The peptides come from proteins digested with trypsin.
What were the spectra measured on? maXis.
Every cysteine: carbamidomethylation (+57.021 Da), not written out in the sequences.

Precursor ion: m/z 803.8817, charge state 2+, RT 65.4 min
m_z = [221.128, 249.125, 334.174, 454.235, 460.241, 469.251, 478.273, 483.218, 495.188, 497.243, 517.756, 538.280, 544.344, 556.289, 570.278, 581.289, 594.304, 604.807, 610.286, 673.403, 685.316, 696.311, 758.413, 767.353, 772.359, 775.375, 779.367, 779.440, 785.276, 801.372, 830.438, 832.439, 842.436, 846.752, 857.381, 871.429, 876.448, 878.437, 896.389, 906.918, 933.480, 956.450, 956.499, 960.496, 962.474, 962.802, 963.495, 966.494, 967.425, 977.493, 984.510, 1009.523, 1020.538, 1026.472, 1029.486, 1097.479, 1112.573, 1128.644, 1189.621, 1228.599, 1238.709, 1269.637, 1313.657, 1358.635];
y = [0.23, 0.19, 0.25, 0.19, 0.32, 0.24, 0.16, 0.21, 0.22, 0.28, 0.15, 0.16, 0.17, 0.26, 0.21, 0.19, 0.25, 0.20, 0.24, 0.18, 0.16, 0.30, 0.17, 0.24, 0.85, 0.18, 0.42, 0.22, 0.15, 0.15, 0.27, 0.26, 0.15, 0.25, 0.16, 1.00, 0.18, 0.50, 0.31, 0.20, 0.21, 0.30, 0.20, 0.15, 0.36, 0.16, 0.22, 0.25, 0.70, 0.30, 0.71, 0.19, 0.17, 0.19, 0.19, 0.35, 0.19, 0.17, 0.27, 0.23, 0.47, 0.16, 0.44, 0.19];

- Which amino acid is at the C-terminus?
  R = arginine.

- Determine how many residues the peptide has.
  It has 13 residues.

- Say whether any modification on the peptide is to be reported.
  None to report.

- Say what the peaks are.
  y(4)+ (556.289), y(6)+ (772.359), y(7)+ (871.429), y(8)+ (984.510), y(9)+ (1112.573), y(11)+ (1358.635), b(2)+ (249.125), b(4)+ (495.188), y(8)-H2O+ (966.494), a(2)+ (221.128)

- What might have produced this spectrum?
  FTMDQLVSEFAYR (secure, 99%)

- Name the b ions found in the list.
  b2 and b4.

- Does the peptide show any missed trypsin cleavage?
  None were missed.